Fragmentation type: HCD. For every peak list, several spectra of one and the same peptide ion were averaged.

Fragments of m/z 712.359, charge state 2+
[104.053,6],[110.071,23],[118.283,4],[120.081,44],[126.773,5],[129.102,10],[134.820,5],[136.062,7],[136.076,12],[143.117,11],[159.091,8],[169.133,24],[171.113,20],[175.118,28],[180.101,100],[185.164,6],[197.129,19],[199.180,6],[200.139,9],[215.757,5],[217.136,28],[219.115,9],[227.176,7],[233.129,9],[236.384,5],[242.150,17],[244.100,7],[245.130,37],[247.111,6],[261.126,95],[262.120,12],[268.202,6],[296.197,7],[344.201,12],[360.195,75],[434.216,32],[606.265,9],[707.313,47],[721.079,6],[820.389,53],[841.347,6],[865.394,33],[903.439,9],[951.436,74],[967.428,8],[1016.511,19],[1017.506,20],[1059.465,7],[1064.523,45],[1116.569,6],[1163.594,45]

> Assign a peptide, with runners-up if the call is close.
1. IM[Oxidation]VLMLTGDMQR 0.99

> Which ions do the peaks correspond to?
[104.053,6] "M immonium",[110.071,23] "none",[118.283,4] "none",[120.081,44] "none",[126.773,5] "none",[129.102,10] "none",[134.820,5] "none",[136.062,7] "none",[136.076,12] "none",[143.117,11] "none",[159.091,8] "none",[169.133,24] "none",[171.113,20] "none",[175.118,28] "y1",[180.101,100] "none",[185.164,6] "none",[197.129,19] "b2-CH4SO",[199.180,6] "none",[200.139,9] "none",[215.757,5] "none",[217.136,28] "int(LM-CO)",[219.115,9] "int(M[Oxidation]V-CO)",[227.176,7] "none",[233.129,9] "a2",[236.384,5] "none",[242.150,17] "none",[244.100,7] "none",[245.130,37] "int(LM)",[247.111,6] "int(M[Oxidation]V)",[261.126,95] "b2",[262.120,12] "none",[268.202,6] "none",[296.197,7] "b3-CH4SO",[344.201,12] "int(VLM)",[360.195,75] "b3",[434.216,32] "y3",[606.265,9] "y5",[707.313,47] "y6",[721.079,6] "none",[820.389,53] "y7",[841.347,6] "none",[865.394,33] "none",[903.439,9] "none",[951.436,74] "y8",[967.428,8] "none",[1016.511,19] "none",[1017.506,20] "none",[1059.465,7] "none",[1064.523,45] "y9",[1116.569,6] "none",[1163.594,45] "y10"

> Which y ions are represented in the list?
y1, y3, y5, y6, y7, y8, y9 and y10.

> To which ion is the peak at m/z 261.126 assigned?
The peak at m/z 261.126 belongs to b2, i.e. the first 2 residues (IM), charge 1+.

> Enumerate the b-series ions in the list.
b2 and b3.